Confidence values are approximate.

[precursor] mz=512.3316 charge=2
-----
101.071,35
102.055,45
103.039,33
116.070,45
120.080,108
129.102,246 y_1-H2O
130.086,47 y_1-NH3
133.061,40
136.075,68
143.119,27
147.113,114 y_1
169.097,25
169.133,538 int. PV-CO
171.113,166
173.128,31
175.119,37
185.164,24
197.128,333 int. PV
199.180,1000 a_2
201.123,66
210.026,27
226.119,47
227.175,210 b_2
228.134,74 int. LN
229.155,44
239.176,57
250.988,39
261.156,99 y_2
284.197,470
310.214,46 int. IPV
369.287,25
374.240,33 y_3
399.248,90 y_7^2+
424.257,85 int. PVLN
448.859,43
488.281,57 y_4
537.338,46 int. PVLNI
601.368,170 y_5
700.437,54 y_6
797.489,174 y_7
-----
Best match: LIPVLNINK
Reliability: high
Close rivals: none found
Modified residues: none
Monoisotopic mass: 1022.6488 Da
Mass error: -0.2 ppm
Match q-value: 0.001
Taxon: Xenopus laevis
Measured neutral mass: 1022.649 Da
Order not shown by the fragments: none

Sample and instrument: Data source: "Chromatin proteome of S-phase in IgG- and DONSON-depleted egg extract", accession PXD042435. The sample was taken from Xenopus laevis. Digestion protease: trypsin. Analysis was carried out on Orbitrap Fusion Lumos.